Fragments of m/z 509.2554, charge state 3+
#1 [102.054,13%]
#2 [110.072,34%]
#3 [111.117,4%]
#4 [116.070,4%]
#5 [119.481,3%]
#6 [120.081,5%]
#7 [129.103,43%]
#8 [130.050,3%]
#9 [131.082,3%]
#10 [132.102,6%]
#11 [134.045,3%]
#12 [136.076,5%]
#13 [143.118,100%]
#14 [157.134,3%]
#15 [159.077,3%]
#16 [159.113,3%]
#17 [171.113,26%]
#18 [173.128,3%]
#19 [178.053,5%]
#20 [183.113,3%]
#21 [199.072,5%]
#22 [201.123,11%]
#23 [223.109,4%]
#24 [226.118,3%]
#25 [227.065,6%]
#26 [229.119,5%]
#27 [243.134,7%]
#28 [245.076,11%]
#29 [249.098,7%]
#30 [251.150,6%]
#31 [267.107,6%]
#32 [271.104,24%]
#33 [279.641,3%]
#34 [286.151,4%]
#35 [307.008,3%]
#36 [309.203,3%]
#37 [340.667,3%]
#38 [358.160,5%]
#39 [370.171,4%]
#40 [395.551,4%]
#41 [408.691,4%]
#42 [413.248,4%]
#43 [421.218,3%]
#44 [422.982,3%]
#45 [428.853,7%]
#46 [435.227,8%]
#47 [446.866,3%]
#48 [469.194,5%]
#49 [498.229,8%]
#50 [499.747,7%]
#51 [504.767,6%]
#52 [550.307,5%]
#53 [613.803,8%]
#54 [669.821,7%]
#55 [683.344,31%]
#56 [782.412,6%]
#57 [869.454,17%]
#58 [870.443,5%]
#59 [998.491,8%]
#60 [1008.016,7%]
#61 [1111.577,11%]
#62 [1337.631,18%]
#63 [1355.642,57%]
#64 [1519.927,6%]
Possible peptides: {"AVEDLESVGKGAVHD": "99%"}
Modifications: none
Precursor error: +1.6 ppm
Share of listed intensity explained: 67%
Bonds covered: 11 of 14
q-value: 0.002
Protein match: Dermcidin (DCD, P81605)
Residues: 87-101
Marked peaks:
#1 [102.054,13%] <immonium E>
#2 [110.072,34%] <immonium H>
#3 [111.117,4%] <unassigned>
#4 [116.070,4%] <unassigned>
#5 [119.481,3%] <unassigned>
#6 [120.081,5%] <unassigned>
#7 [129.103,43%] <unassigned>
#8 [130.050,3%] <unassigned>
#9 [131.082,3%] <unassigned>
#10 [132.102,6%] <unassigned>
#11 [134.045,3%] <y1>
#12 [136.076,5%] <unassigned>
#13 [143.118,100%] <a2>
#14 [157.134,3%] <unassigned>
#15 [159.077,3%] <unassigned>
#16 [159.113,3%] <unassigned>
#17 [171.113,26%] <b2>
#18 [173.128,3%] <unassigned>
#19 [178.053,5%] <unassigned>
#20 [183.113,3%] <unassigned>
#21 [199.072,5%] <unassigned>
#22 [201.123,11%] <int VE-CO>
#23 [223.109,4%] <unassigned>
#24 [226.118,3%] <unassigned>
#25 [227.065,6%] <int ED-H2O>
#26 [229.119,5%] <int VE>
#27 [243.134,7%] <int LE>
#28 [245.076,11%] <int ED>
#29 [249.098,7%] <unassigned>
#30 [251.150,6%] <unassigned>
#31 [267.107,6%] <unassigned>
#32 [271.104,24%] <y2>
#33 [279.641,3%] <unassigned>
#34 [286.151,4%] <unassigned>
#35 [307.008,3%] <unassigned>
#36 [309.203,3%] <unassigned>
#37 [340.667,3%] <unassigned>
#38 [358.160,5%] <int EDL>
#39 [370.171,4%] <y3>
#40 [395.551,4%] <unassigned>
#41 [408.691,4%] <unassigned>
#42 [413.248,4%] <unassigned>
#43 [421.218,3%] <unassigned>
#44 [422.982,3%] <unassigned>
#45 [428.853,7%] <unassigned>
#46 [435.227,8%] <y9++>
#47 [446.866,3%] <unassigned>
#48 [469.194,5%] <unassigned>
#49 [498.229,8%] <y5>
#50 [499.747,7%] <y10++>
#51 [504.767,6%] <unassigned>
#52 [550.307,5%] <unassigned>
#53 [613.803,8%] <y12++>
#54 [669.821,7%] <unassigned>
#55 [683.344,31%] <y7>
#56 [782.412,6%] <y8>
#57 [869.454,17%] <y9>
#58 [870.443,5%] <unassigned>
#59 [998.491,8%] <y10>
#60 [1008.016,7%] <unassigned>
#61 [1111.577,11%] <y11>
#62 [1337.631,18%] <y13-H2O>
#63 [1355.642,57%] <y13>
#64 [1519.927,6%] <unassigned>

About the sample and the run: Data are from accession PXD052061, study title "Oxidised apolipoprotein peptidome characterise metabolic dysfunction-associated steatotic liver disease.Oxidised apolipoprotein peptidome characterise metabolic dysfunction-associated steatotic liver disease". The sample is from Homo sapiens. Conditions of this sample: material: serum. The experiment did not involve protease digestion of the sample. Data were collected on Q Exactive.